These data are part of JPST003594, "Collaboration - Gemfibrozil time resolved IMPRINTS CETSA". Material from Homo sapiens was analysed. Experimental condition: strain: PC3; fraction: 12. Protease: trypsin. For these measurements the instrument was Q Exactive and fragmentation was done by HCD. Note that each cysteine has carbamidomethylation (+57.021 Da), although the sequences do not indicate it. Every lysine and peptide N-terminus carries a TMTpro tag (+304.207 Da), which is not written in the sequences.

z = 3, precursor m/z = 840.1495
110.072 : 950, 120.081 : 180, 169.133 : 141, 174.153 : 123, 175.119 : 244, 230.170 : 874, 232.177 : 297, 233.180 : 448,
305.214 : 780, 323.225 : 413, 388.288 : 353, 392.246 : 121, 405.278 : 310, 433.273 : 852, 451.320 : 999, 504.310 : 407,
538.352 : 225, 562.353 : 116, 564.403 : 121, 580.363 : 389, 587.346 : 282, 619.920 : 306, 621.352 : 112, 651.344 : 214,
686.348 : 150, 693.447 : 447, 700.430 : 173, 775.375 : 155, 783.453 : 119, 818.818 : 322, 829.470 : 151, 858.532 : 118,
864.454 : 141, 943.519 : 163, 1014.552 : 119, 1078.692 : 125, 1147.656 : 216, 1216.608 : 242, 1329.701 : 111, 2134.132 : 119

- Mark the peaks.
  451.320: y1+
580.363: y2+
693.447: y3+
619.920: y5++
433.273: b1+
504.310: b2+
651.344: b3+
562.353: y2-H2O+
587.346: b3-CH4SO+
700.430: b4-CH4SO+
829.470: b5-CH4SO+
943.519: b6-CH4SO+
1014.552: b7-CH4SO+
1216.608: b9-CH4SO+
1329.701: b10-CH4SO+
405.278: a1+
818.818: parent-CH4SO+++
305.214: tag ion

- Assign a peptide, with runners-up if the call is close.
  QAM[Oxidation]LENASDIKLEK
Confidence in the match: 99%

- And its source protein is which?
  ATP-binding cassette sub-family F member 1 (ABCF1, Q8NE71), residues 295 to 308.

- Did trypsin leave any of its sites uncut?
  Missed cleavages: 1; C-terminal to K11.

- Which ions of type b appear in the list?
  b1, b2 and b3.

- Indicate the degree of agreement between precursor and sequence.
  The deviation from the calculated m/z of 840.1504 is -1.1 ppm.